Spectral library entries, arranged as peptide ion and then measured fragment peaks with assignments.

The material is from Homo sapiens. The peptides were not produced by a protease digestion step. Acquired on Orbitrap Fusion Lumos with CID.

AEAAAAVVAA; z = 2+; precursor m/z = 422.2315
[
mz:132.1018 int:3
mz:151.0814 int:3
mz:161.0920 int:5 (y(2))
mz:171.1126 int:2 (int(AV))
mz:178.2563 int:6
mz:178.2660 int:3
mz:231.1709 int:4
mz:260.1603 int:14 (y(3))
mz:272.1240 int:3 (b(3))
mz:325.1508 int:3 (b(4)-H2O)
mz:342.1892 int:2
mz:348.1955 int:9
mz:356.7084 int:5
mz:359.2287 int:59 (y(4))
mz:377.7082 int:42
mz:390.6763 int:12
mz:399.2528 int:2
mz:403.6832 int:5
mz:404.2453 int:3
mz:405.2413 int:2
mz:430.2661 int:13 (y(5))
mz:485.2354 int:100 (b(6))
mz:553.2996 int:2
mz:584.3040 int:32 (b(7))
mz:613.3430 int:6
mz:628.4158 int:2
mz:642.2781 int:1
mz:658.4241 int:3
mz:669.3195 int:1
mz:683.3730 int:16 (b(8))
mz:712.4105 int:20
mz:754.4109 int:13 (b(9))
]
Confidence: confident, 99%

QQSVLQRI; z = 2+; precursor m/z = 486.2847
[
mz:151.0813 int:5
mz:151.0886 int:2
mz:178.2548 int:7
mz:178.2649 int:7
mz:184.0733 int:2
mz:187.1441 int:8
mz:202.1075 int:4
mz:211.1189 int:7
mz:215.1391 int:7
mz:239.1137 int:15 (b(2)-H2O)
mz:240.0982 int:6 (b(2)-NH3)
mz:246.1452 int:2
mz:257.1239 int:5 (b(2))
mz:284.1856 int:3
mz:285.1897 int:5
mz:288.2028 int:32 (y(2))
mz:309.1197 int:3
mz:326.1464 int:4 (b(3)-H2O)
mz:327.1293 int:8 (b(3)-NH3)
mz:347.1926 int:6
mz:358.2270 int:3 (y(6)^2)
mz:371.2277 int:2
mz:379.1892 int:10
mz:380.1923 int:11
mz:385.7370 int:3
mz:386.2736 int:3
mz:398.2028 int:11
mz:398.2510 int:3 (y(3)-H2O)
mz:403.2176 int:2
mz:408.1873 int:35
mz:411.7325 int:13 (b(7)-H2O^2)
mz:412.2249 int:15 (b(7)-NH3^2)
mz:416.2612 int:42 (y(3))
mz:420.7381 int:79 (b(7)^2)
mz:425.2148 int:3 (b(4)-H2O)
mz:426.1979 int:46 (b(4)-NH3)
mz:427.7167 int:6
mz:434.2250 int:7
mz:450.2242 int:11
mz:454.7702 int:4
mz:468.2437 int:13
mz:468.2756 int:10
mz:468.7688 int:40
mz:469.1831 int:2
mz:469.2284 int:3
mz:469.7623 int:2
mz:512.3194 int:4 (y(4)-NH3)
mz:529.3455 int:100 (y(4))
mz:538.2922 int:10
mz:539.2824 int:29 (b(5)-NH3)
mz:602.3608 int:3
mz:625.3185 int:7
mz:628.4157 int:13 (y(5))
mz:656.7566 int:5
mz:665.2756 int:2
mz:666.3577 int:4 (b(6)-H2O)
mz:667.3412 int:6 (b(6)-NH3)
mz:715.4465 int:57 (y(6))
mz:726.3688 int:4
mz:739.3635 int:3
mz:757.3732 int:20
mz:823.4416 int:8 (b(7)-NH3)
mz:839.3250 int:2
mz:854.4261 int:16
]
Confidence: confident, 99%

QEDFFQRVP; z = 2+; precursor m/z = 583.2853
[
mz:178.2590 int:7
mz:212.1030 int:4
mz:215.1386 int:2 (y(2))
mz:235.1073 int:1
mz:240.0975 int:5 (b(2)-H2O)
mz:258.1078 int:3 (b(2))
mz:285.1666 int:1 (int(QR))
mz:355.1245 int:10 (b(3)-H2O)
mz:356.1085 int:2 (b(3)-NH3)
mz:356.2406 int:2
mz:371.2398 int:15 (y(3))
mz:416.2794 int:2
mz:432.2347 int:4 (int(FQR))
mz:458.7027 int:1
mz:459.2805 int:2
mz:467.2138 int:30 (b(7)-H2O^2)
mz:467.7095 int:28 (b(7)-NH3^2)
mz:474.1968 int:2
mz:475.1813 int:7
mz:476.2198 int:7 (b(7)^2)
mz:499.2986 int:16 (y(4))
mz:502.1935 int:5 (b(4)-H2O)
mz:502.7508 int:13
mz:503.1769 int:13 (b(4)-NH3)
mz:503.2447 int:12
mz:503.3075 int:4
mz:511.7560 int:21
mz:516.7484 int:69 (b(8)-H2O^2)
mz:517.7410 int:4
mz:520.2031 int:3 (b(4))
mz:525.7536 int:100 (b(8)^2)
mz:530.3135 int:8
mz:539.2454 int:3
mz:555.3117 int:2
mz:562.3030 int:2
mz:565.2784 int:8
mz:565.7717 int:9
mz:609.2114 int:2
mz:610.9799 int:2
mz:614.8490 int:2
mz:620.1812 int:3
mz:620.7839 int:1
mz:621.1124 int:1
mz:634.1179 int:1
mz:646.3672 int:18 (y(5))
mz:649.2606 int:3 (b(5)-H2O)
mz:650.2460 int:9 (b(5)-NH3)
mz:667.2734 int:3 (b(5))
mz:738.4041 int:2
mz:777.3196 int:2 (b(6)-H2O)
mz:778.3124 int:2
mz:793.4380 int:12 (y(6))
mz:795.3308 int:4 (b(6))
mz:908.4631 int:21 (y(7))
mz:933.4182 int:1 (b(7)-H2O)
mz:934.4061 int:19 (b(7)-NH3)
mz:951.4351 int:4 (b(7))
mz:1015.4636 int:2
mz:1032.4886 int:2 (b(8)-H2O)
mz:1033.4744 int:42 (b(8)-NH3)
mz:1050.5005 int:27 (b(8))
]
Confidence: confident, 99%

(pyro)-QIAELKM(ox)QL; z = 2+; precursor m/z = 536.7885
[
mz:151.0708 int:3
mz:151.0840 int:19
mz:151.0939 int:5
mz:178.2556 int:26
mz:178.2656 int:16
mz:184.0729 int:3
mz:201.0869 int:13
mz:268.1645 int:3 (a(3))
mz:281.0506 int:54
mz:296.1598 int:9 (b(3))
mz:299.0615 int:47
mz:314.1702 int:5 (int(IAE))
mz:340.1968 int:4
mz:344.1982 int:3
mz:380.2060 int:3 (y(6)-H2O^2)
mz:389.2122 int:12 (y(6)^2)
mz:406.1602 int:3
mz:407.1957 int:14 (y(3))
mz:411.6126 int:3
mz:415.0367 int:3
mz:424.0813 int:4
mz:424.7314 int:14 (y(7)^2)
mz:425.2031 int:33 (b(4))
mz:461.7427 int:5
mz:470.7422 int:4
mz:471.2405 int:14 (b(8)^2)
mz:471.2913 int:11 (y(4)-CH4SO)
mz:476.2988 int:11
mz:483.2793 int:3
mz:492.2958 int:3
mz:493.3120 int:3
mz:494.2830 int:3
mz:495.6223 int:3
mz:496.2815 int:3
mz:496.6951 int:18
mz:500.2611 int:4
mz:503.1071 int:64
mz:505.7754 int:3
mz:506.9430 int:3
mz:509.1544 int:4
mz:509.5048 int:3
mz:509.5609 int:3
mz:517.7650 int:5
mz:518.2684 int:16 (y(4)-NH3)
mz:518.3804 int:4
mz:519.1379 int:100
mz:519.1753 int:4
mz:519.2510 int:13
mz:519.3448 int:9
mz:555.1538 int:4
mz:555.6552 int:9
mz:570.9534 int:4
mz:618.0947 int:4
mz:619.7347 int:6
mz:628.5795 int:4
mz:631.3498 int:4 (y(5)-NH3)
mz:648.3744 int:22 (y(5))
mz:651.0068 int:4
mz:776.0954 int:4
mz:777.4203 int:5 (y(6))
mz:813.4125 int:3 (b(7))
mz:823.4681 int:12
mz:907.2701 int:3
mz:941.4772 int:18 (b(8))
]
Confidence: confident, 99%

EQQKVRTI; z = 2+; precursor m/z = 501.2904
[
mz:145.3144 int:2
mz:151.0838 int:24
mz:168.1715 int:2
mz:168.9992 int:2
mz:178.2587 int:54
mz:222.0870 int:3
mz:233.1487 int:3 (y(2))
mz:239.1500 int:5
mz:240.0974 int:15 (b(2)-H2O)
mz:240.1340 int:10
mz:245.0611 int:2
mz:258.1069 int:3 (b(2))
mz:287.1133 int:2
mz:319.1155 int:3
mz:363.7343 int:6 (y(6)-H2O^2)
mz:364.2268 int:5 (y(6)-NH3^2)
mz:368.1559 int:27 (b(3)-H2O)
mz:376.2150 int:9 (b(6)-H2O^2)
mz:385.2183 int:4 (b(6)^2)
mz:389.2500 int:100 (y(3))
mz:412.7382 int:4
mz:426.7377 int:13 (b(7)-H2O^2)
mz:427.7634 int:9 (y(7)-H2O^2)
mz:428.2578 int:5 (y(7)-NH3^2)
mz:435.7429 int:45 (b(7)^2)
mz:443.2419 int:5
mz:444.7491 int:3
mz:457.2381 int:8
mz:458.6053 int:2
mz:463.2075 int:5
mz:469.2813 int:9
mz:470.3070 int:4 (y(4)-H2O)
mz:476.7412 int:3
mz:479.2262 int:9
mz:483.2782 int:25
mz:483.7299 int:4
mz:483.7744 int:47
mz:488.3185 int:46 (y(4))
mz:496.2523 int:3 (b(4)-H2O)
mz:577.3084 int:14
mz:595.3196 int:46 (b(5)-H2O)
mz:616.4152 int:23 (y(5))
mz:744.4706 int:20 (y(6))
mz:751.4219 int:12 (b(6)-H2O)
mz:784.4316 int:5
mz:864.3705 int:3
mz:922.9919 int:3
]
Confidence: confident, 99%

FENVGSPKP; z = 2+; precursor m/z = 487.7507
[
mz:151.0845 int:4
mz:178.2540 int:2
mz:178.2637 int:5
mz:186.0913 int:2
mz:189.1232 int:2
mz:226.0819 int:2
mz:226.1546 int:5 (y(2)-H2O)
mz:244.0927 int:5
mz:245.1489 int:1
mz:249.1231 int:7 (a(2))
mz:271.0779 int:2
mz:277.1181 int:9 (b(2))
mz:284.1599 int:5 (y(6)-NH3^2)
mz:288.1045 int:2
mz:341.2184 int:5 (y(3))
mz:357.1766 int:4
mz:370.2099 int:2 (int(GSPK))
mz:387.2022 int:2
mz:391.1605 int:5 (b(3))
mz:393.7022 int:3
mz:399.0171 int:2
mz:427.2729 int:9
mz:427.3022 int:100
mz:428.2526 int:5 (y(4))
mz:429.2400 int:4
mz:434.2313 int:3
mz:434.7233 int:4
mz:438.1478 int:2
mz:443.2371 int:22
mz:454.1123 int:2
mz:456.2514 int:3
mz:462.2336 int:6
mz:467.2610 int:14 (y(5)-H2O)
mz:469.3233 int:9
mz:469.7401 int:2
mz:470.2273 int:1
mz:470.2609 int:2
mz:471.1402 int:41
mz:547.2508 int:2 (b(5))
mz:584.3410 int:4 (y(6))
mz:617.2568 int:4 (b(6)-NH3)
mz:618.3465 int:6
mz:634.2824 int:4 (b(6))
mz:690.2764 int:7
mz:698.3831 int:21 (y(7))
mz:731.4294 int:13
mz:757.4263 int:4
mz:768.3889 int:1
mz:786.3989 int:16
mz:827.4190 int:1 (y(8))
mz:859.4301 int:13 (b(8))
mz:885.4694 int:2
]
Confidence: confident, 99%